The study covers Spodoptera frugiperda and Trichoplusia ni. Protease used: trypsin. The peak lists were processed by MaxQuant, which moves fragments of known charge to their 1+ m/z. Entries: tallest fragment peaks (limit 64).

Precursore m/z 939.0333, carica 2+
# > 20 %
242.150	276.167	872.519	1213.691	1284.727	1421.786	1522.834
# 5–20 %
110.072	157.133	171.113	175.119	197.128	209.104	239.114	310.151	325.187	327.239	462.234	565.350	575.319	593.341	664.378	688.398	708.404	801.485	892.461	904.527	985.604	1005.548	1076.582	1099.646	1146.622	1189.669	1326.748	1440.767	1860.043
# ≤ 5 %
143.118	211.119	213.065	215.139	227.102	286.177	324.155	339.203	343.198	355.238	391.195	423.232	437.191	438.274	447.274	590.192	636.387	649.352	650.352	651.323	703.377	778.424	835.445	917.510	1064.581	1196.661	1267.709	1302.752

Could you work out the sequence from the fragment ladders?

Precursor m/z = 939.0333, charge = 2+, neutral mass = 1876.052 Da.

y series read C-terminus first; origin at water plus a proton (19.018):
y1 175.119: +156.101 = R
y2 276.167: +101.048 = T
y3 391.195: +115.028 = D
y4 462.234: +71.039 = A
y5 575.319: +113.085 = L/I
y6 688.398: +113.079 = L/I
y7 801.485: +113.087 = L/I
y8 872.519: +71.034 = A
y9 985.604: +113.085 = L/I
y10 1099.646: +114.042 = N
y11 1213.691: +114.045 = N
y12 1284.727: +71.036 = A
y13 1421.786: +137.059 = H
y14 1522.834: +101.048 = T
From the last y ion up to MH+: 354.23 = an unread stretch

b-ion ladder, read starting at the N-terminus, from a single proton (1.007):
b2 171.113: +170.106 = a gap, perhaps A + V, or G + L/I
b3 242.150: +71.037 = A
b4 355.238: +113.088 = L/I
b6 593.341: +238.103 = a gap, perhaps H + T
b7 664.378: +71.037 = A
b8 778.424: +114.046 = N
b9 892.461: +114.037 = N
b10 1005.548: +113.087 = L/I
b11 1076.582: +71.034 = A
b12 1189.669: +113.087 = L/I
b13 1302.752: +113.083 = L/I

Result: [170.106]ALTHANNLALLLADTR, incomplete where a mass is shown. L stands for leucine or isoleucine, which have the same mass.

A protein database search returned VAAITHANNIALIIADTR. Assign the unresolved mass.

VA weighs 170.106, for the gap of 170.106.
Calculated mass 1876.053 Da; observed 1876.052 Da.

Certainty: high
Fragment annotation:
  276.17 y2
  1284.73 y12
  1421.79 y13
  242.15 b3
  1213.69 y11
  1522.83 y14
  872.52 y8
  171.11 b2
  575.32 y5
  175.12 y1
  110.07 imm H
  1099.65 y10
  239.11 TH internal
  664.38 b7
  593.34 b6
  462.23 y4
  688.40 y6
  327.24 a4
  985.60 y9
  801.49 y7
  197.13 IT-H2O internal
  892.46 b9
  209.10 HA internal
  1076.58 b11
  1189.67 b12
  1005.55 b10
  310.15 THA internal
  565.35 a6
  391.20 y3
  438.27 b5-H2O
  215.14 IT internal
  1302.75 b13
  1196.66 y11-NH3
  143.12 a2
  286.18 AIT internal
  211.12 TH-CO internal
  778.42 b8
  423.23 AITH internal
  1267.71 y12-NH3
  355.24 b4
  437.19 HANN internal
  636.39 a7